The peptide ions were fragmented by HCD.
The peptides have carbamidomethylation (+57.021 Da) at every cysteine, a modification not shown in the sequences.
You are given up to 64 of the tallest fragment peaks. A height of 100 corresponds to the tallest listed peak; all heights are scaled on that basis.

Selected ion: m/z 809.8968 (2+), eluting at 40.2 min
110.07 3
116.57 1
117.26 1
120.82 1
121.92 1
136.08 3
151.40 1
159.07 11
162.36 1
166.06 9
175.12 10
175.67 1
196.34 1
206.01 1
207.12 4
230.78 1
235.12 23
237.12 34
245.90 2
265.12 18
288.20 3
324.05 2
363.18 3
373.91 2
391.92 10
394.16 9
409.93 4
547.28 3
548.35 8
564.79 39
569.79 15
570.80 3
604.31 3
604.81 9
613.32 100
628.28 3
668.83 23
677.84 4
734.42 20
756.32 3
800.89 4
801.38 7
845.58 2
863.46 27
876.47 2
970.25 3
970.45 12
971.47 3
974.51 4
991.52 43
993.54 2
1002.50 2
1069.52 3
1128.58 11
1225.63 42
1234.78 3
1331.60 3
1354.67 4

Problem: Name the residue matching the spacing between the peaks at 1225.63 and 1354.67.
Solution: A residue mass of 129.04, that of glutamate (E), matches the observed gap of 129.04.

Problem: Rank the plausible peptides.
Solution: TYEPHQEGEFILR
P(correct): 0.99
Could also be: none

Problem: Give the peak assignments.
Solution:
imm(H)	110.07
imm(Y)	136.08
y_1	175.12
internal-PH-CO	207.12
internal-PH	235.12
a_2	237.12
b_2	265.12
y_2	288.20
internal-PHQ	363.18
b_3	394.16
y_4	548.35
y_9++	564.79
y_10-H2O++	604.31
y_10-NH3++	604.81
y_10++	613.32
b_5	628.28
y_11-H2O++	668.83
y_11++	677.84
y_6	734.42
b_6	756.32
parent-H2O++	800.89
parent-NH3++	801.38
y_7	863.46
y_8-NH3	974.51
y_8	991.52
y_9	1128.58
y_10	1225.63
b_11	1331.60
y_11	1354.67

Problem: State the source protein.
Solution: Calpain-3 (CAPN3, P20807), residues 560 to 572.

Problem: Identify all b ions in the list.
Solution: b2, b3, b5, b6 and b11.

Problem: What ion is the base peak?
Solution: The peak at m/z 613.32 comes from y_10++, that is, the last 10 residues (PHQEGEFILR), charge 2+.